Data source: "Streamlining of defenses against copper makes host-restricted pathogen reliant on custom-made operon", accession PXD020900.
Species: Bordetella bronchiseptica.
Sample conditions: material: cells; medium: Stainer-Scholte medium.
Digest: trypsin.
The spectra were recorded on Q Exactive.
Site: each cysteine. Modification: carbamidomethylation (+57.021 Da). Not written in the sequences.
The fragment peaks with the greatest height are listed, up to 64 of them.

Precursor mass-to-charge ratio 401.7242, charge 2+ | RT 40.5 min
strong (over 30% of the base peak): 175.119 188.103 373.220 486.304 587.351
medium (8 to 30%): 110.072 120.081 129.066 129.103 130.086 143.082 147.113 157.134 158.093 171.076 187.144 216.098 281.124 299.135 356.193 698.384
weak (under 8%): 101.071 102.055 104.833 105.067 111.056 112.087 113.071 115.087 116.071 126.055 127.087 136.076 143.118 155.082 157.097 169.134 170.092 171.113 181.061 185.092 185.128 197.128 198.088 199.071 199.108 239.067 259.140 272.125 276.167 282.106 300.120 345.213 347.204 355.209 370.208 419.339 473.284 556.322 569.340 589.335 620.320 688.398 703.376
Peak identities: 112.087 imm R-NH3, 158.093 y1-NH3, 171.113 internal-PT-CO, 175.119 y1, 188.103 a2, 198.088 b2-H2O, 199.071 b2-NH3, 199.108 internal-PT, 216.098 b2, 259.140 y2-NH3, 276.167 y2, 299.135 b3-H2O, 300.120 b3-NH3, 355.209 y3-H2O, 356.193 y3-NH3, 373.220 y3, 486.304 y4, 569.340 y5-H2O, 587.351 y5, 688.398 y6
Top hit: NTTIPTR (high, 99%)
Modifications: none
Molecular formula: C33H59N11O12
Matched intensity: 53%
Backbone bonds with an ion: 6 of 6
From protein: Chaperone protein DnaK (dnaK, Q7WGI4)
Location: 416-422
Protein's organism: Bordetella bronchiseptica
Order not shown by the fragments: none